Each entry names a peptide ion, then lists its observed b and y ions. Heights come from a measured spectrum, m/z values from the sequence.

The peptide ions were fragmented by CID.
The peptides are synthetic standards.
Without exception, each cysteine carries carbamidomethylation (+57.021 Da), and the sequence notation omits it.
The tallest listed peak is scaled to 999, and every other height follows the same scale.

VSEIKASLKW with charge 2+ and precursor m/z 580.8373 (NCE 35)
187.11 [102] <b2>
205.10 [652] <y1>
279.17 [20] <b5++>
302.68 [102] <y5++>
314.69 [41] <b6++>
316.15 [326] <b3>
333.19 [326] <y2>
358.20 [82] <b7++>
366.72 [41] <y6++>
414.74 [41] <b8++>
423.27 [122] <y7++>
429.23 [224] <b4>
446.28 [41] <y3>
478.79 [979] <b9++>
487.79 [999] <y8++>
531.30 [632] <y9++>
533.31 [184] <y4>
557.33 [408] <b5>
604.35 [224] <y5>
628.37 [122] <b6>
715.40 [143] <b7>
732.44 [306] <y6>
828.48 [571] <b8>
845.52 [367] <y7>
956.58 [918] <b9>
974.57 [245] <y8>

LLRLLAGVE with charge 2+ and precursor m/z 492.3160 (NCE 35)
148.06 [170] <y1>
227.18 [40] <b2>
247.13 [60] <y2>
304.15 [120] <y3>
305.23 [20] <b5++>
340.74 [50] <b6++>
369.26 [50] <b7++>
375.19 [210] <y4>
379.23 [10] <y7++>
383.28 [100] <b3>
418.79 [819] <b8++>
435.77 [20] <y8++>
601.36 [60] <y6>
609.44 [350] <b5>
680.48 [390] <b6>
737.50 [170] <b7>
757.46 [120] <y7>
836.57 [999] <b8>
870.54 [10] <y8>

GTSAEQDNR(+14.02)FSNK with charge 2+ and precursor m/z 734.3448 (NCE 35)
261.16 [50] <y2>
317.15 [10] <b4>
348.19 [130] <y3>
446.19 [80] <b5>
495.26 [180] <y4>
511.75 [150] <y8++>
560.75 [30] <b10++>
574.25 [50] <b6>
576.28 [150] <y9++>
604.27 [20] <b11++>
611.79 [220] <y10++>
655.31 [649] <y11++>
661.29 [90] <b12++>
665.37 [110] <y5>
689.27 [290] <b7>
705.83 [150] <y12++>
779.42 [999] <y6>
803.32 [20] <b8>
894.44 [400] <y7>
973.43 [200] <b9>
1022.50 [480] <y8>
1120.50 [210] <b10>
1151.54 [260] <y9>
1207.53 [230] <b11>
1222.58 [50] <y10>
1309.61 [40] <y11>
1321.58 [200] <b12>

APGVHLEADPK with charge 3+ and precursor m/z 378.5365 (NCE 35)
169.10 [49] <b2>
226.12 [66] <b3>
244.17 [557] <y2>
336.68 [49] <y6++>
352.69 [82] <b7++>
359.19 [16] <y3>
405.21 [16] <y7++>
430.23 [33] <y4>
445.72 [999] <b9++>
462.25 [33] <b5>
483.26 [410] <y9++>
531.78 [410] <y10++>